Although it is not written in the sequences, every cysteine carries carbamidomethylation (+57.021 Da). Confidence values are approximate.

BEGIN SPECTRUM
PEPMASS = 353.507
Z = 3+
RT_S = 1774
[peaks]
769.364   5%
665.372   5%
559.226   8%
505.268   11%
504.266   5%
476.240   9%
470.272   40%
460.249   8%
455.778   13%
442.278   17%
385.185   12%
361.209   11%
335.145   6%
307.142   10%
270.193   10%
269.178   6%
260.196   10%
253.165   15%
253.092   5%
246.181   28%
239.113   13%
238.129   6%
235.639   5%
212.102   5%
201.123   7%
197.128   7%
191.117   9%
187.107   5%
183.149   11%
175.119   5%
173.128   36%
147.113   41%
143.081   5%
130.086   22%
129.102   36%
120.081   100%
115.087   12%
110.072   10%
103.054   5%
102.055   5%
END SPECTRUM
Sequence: AAFPLHDCK, 0.99
Modifications: only the fixed ones
Formula: C47H71N13O13S
Source protein: Anoctamin-6 (ANO6, Q4KMQ2)
Peak assignments: 120.081 is immonium F; 147.113 is y1; 129.102 is y1-H2O; 130.086 is y1-NH3; 115.087 is a2; 385.185 is y6++; 110.072 is immonium H; 307.142 is y2; 559.226 is y4; 769.364 is y6; 143.081 is b2

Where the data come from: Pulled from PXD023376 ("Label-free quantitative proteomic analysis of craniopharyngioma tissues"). Species: Homo sapiens. Experimental condition: material: tumor tissue; clinical group: papillary craniopharyngioma. Digest: trypsin. The measurements used Q Exactive Plus as the mass spectrometer and HCD for fragmentation.